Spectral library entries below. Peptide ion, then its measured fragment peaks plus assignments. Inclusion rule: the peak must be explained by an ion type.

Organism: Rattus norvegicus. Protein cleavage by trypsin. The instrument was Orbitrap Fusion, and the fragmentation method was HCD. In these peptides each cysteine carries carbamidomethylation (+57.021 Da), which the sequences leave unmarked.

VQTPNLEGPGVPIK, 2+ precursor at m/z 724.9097
peak_mz = 129.102 | i = 4 | id = y1-H2O
peak_mz = 130.086 | i = 3 | id = y1-NH3
peak_mz = 147.113 | i = 12 | id = y1
peak_mz = 171.112 | i = 2 | id = TP-CO internal
peak_mz = 183.149 | i = 5 | id = PI-CO internal
peak_mz = 199.108 | i = 3 | id = TP internal
peak_mz = 200.140 | i = 5 | id = a2
peak_mz = 211.108 | i = 18 | id = b2-NH3
peak_mz = 211.144 | i = 3 | id = PI internal
peak_mz = 212.103 | i = 11 | id = PN internal
peak_mz = 228.134 | i = 80 | id = b2
peak_mz = 230.113 | i = 7 | id = QT internal
peak_mz = 295.141 | i = 4 | id = TPN-H2O internal
peak_mz = 311.173 | i = 4 | id = b3-H2O
peak_mz = 312.154 | i = 7 | id = b3-NH3
peak_mz = 313.152 | i = 2 | id = TPN internal
peak_mz = 325.187 | i = 4 | id = PNL internal
peak_mz = 329.182 | i = 29 | id = b3
peak_mz = 357.249 | i = 49 | id = y3
peak_mz = 426.233 | i = 3 | id = b4
peak_mz = 454.231 | i = 6 | id = PNLE internal
peak_mz = 560.821 | i = 34 | id = y11^2
peak_mz = 602.340 | i = 15 | id = y12-H2O^2
peak_mz = 610.395 | i = 12 | id = y6
peak_mz = 611.341 | i = 24 | id = y12^2
peak_mz = 666.369 | i = 4 | id = y13-H2O^2
peak_mz = 667.415 | i = 31 | id = y7
peak_mz = 715.905 | i = 8 | id = precursor-H2O^2
peak_mz = 764.391 | i = 17 | id = b7-H2O
peak_mz = 796.456 | i = 22 | id = y8
peak_mz = 909.538 | i = 14 | id = y9
peak_mz = 1023.581 | i = 11 | id = y10
peak_mz = 1074.555 | i = 4 | id = b11-H2O
peak_mz = 1075.567 | i = 4 | id = b11-H2O 13C
peak_mz = 1092.560 | i = 3 | id = b11
peak_mz = 1103.608 | i = 3 | id = y11-NH3
peak_mz = 1120.635 | i = 100 | id = y11
peak_mz = 1203.673 | i = 3 | id = y12-H2O
peak_mz = 1204.655 | i = 2 | id = y12-NH3
peak_mz = 1221.684 | i = 45 | id = y12
Confidence: 99%